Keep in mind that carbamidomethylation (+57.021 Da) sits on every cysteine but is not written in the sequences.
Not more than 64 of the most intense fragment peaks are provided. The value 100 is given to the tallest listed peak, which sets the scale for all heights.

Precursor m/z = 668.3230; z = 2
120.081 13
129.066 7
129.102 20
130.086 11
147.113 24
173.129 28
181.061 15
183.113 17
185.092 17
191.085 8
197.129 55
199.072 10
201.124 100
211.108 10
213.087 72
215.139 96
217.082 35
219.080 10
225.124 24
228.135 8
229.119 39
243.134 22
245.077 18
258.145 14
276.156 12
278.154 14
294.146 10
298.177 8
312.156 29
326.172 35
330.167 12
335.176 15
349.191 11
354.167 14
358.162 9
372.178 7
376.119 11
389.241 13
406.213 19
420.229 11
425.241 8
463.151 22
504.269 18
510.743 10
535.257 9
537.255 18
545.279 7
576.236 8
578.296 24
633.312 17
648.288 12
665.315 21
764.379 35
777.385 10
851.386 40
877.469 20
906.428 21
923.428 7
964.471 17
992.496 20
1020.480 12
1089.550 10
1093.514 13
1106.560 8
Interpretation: EIELSMEDIEK - very high
Modifications: none
Elemental formula: C56H94N12O23S
Theoretical neutral mass: 1334.6275 Da
Bond coverage: 8 of 10
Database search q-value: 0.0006
Protein: Metal-dependent carboxypeptidase (taq, D5RE17)
Protein positions: 79-89
Organism: Fusobacterium nucleatum
Neutral mass: 1334.631 Da
Ion assignments: 129.10 y1-18; 130.09 y1-17; 147.11 y1; 215.14 a2; 225.12 b2-18; 243.13 b2; 258.15 y2-18; 276.16 y2; 312.16 int. ELS-18; 330.17 int. ELS; 354.17 b3-18; 358.16 int. EDI; 372.18 b3; 376.12 int. MED; 389.24 y3; 463.15 int. SMED; 504.27 y4; 633.31 y5; 851.39 y7; 964.47 y8; 1093.51 y9
Another precursor seems to contribute: DEPDIVQMAGMK, 2+, precursor 667.31. Ions: 245.08 b2; 278.15 y2; 335.18 y3; 406.21 y4; 537.26 y5; 665.32 y6; 764.38 y7; 877.47 y8; 992.50 y9; 1089.55 y10

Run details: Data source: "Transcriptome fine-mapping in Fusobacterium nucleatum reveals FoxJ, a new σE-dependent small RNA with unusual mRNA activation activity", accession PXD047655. The origin of the sample is Fusobacterium nucleatum subsp. nucleatum ATCC 23726. Experimental condition: strain: ATCC 23726; material: cells; genome: NZ_CP028109.1. The sample was digested using trypsin. The instrument in this experiment was Orbitrap Fusion; ions were fragmented by HCD.